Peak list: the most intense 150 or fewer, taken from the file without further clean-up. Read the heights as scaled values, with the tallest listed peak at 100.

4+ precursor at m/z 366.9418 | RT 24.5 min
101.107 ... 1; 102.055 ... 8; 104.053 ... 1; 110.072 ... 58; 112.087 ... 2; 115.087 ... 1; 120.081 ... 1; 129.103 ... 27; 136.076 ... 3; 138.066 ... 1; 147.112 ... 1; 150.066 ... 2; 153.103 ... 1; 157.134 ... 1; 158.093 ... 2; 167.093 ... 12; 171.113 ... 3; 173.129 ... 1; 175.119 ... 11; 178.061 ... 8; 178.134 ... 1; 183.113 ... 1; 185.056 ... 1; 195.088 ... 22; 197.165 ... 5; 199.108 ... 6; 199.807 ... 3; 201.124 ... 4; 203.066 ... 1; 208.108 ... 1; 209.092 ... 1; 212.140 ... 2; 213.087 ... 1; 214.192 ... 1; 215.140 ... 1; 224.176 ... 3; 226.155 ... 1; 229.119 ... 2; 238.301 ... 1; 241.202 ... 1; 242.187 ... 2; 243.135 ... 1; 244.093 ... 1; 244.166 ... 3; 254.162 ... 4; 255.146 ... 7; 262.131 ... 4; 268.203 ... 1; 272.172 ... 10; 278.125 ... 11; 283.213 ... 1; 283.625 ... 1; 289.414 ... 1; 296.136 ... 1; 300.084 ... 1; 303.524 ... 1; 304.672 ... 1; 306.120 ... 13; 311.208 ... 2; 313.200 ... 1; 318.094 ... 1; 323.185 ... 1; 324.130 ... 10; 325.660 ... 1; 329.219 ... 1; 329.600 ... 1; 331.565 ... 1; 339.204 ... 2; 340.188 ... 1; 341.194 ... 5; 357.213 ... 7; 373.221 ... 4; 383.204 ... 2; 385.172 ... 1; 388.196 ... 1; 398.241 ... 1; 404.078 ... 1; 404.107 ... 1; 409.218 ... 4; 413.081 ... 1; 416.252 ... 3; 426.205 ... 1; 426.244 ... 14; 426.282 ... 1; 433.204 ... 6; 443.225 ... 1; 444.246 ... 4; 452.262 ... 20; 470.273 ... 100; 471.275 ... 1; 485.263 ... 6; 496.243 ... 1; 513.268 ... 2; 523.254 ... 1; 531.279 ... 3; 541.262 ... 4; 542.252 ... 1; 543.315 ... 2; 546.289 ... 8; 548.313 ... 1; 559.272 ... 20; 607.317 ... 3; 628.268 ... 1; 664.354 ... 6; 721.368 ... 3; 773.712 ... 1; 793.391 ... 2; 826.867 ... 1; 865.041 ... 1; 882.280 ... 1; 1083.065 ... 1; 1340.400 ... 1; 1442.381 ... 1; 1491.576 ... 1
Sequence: KIDSDLEGHPTPR [almost certain]
Formula: C62H101N19O22 | Precursor error: +0.8 ppm | Matched intensity: 68% | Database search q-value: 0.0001 | Residues the ladder does not order: K1-I2, G8-H9
Matched peaks: 175.12 -> y1 | 272.17 -> y2 | 373.22 -> y3 | 470.27 -> y4 | 664.35 -> y6 | 793.39 -> y7 | 242.19 -> b2 | 357.21 -> b3 | 444.25 -> b4 | 559.27 -> b5 | 158.09 -> y1-17 | 254.16 -> y2-18 | 255.15 -> y2-17 | 452.26 -> y4-18 | 388.20 -> y7-18^2 | 224.18 -> b2-18 | 339.20 -> b3-18 | 340.19 -> b3-17 | 541.26 -> b5-18 | 101.11 -> a1 | 214.19 -> a2 | 329.22 -> a3 | 416.25 -> a4 | 531.28 -> a5 | 167.09 -> int GH-28 | 171.11 -> int PT-28 | 185.06 -> int DS-18 | 195.09 -> int GH | 199.11 -> int PT | 201.12 -> int ID-28 | 203.07 -> int DS | 215.14 -> int LE-28 | 229.12 -> int ID | 243.14 -> int LE | 300.08 -> int DSD-18 | 306.12 -> int EGH-18 | 318.09 -> int DSD | 324.13 -> int EGH | 102.06 -> E immonium | 110.07 -> H immonium | 112.09 -> R-17 immonium | 471.28 -> y4 iso1

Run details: Source organism: Schistosoma mansoni. Sample details: material: esophageal fragment; time: adult, 45 days after mouse infection. Digestion was done with trypsin.